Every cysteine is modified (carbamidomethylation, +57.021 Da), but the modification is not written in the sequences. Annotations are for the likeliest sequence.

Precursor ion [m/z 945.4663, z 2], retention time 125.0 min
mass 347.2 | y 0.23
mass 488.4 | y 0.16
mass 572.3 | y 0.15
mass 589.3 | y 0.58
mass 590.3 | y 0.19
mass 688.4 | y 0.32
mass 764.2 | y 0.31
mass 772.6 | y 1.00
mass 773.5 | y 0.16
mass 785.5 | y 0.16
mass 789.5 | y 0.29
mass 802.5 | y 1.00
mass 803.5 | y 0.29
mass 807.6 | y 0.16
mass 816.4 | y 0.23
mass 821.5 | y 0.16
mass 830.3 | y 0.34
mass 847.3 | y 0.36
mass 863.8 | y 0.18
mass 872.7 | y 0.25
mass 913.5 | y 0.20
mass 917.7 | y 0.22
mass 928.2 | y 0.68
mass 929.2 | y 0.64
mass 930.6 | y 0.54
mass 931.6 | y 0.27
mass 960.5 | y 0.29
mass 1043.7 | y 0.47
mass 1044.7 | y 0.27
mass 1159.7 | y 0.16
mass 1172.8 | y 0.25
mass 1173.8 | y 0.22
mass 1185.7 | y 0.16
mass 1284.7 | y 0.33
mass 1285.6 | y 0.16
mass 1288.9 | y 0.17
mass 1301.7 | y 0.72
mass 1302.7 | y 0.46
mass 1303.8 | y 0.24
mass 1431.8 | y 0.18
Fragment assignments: -
Leading candidate: no peptide assigned

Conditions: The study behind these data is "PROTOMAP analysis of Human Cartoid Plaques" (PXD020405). organism=Homo sapiens. The study compares the proteome of ruptured (ulcerated) regions of human carotid atherosclerotic plaques with stable plaque tissue from the same specimens, using the PROTOMAP approach. Protein digestion was performed with trypsin. Fragmentation = CID. Fragment masses are of low resolution, good to about 0.5 m/z.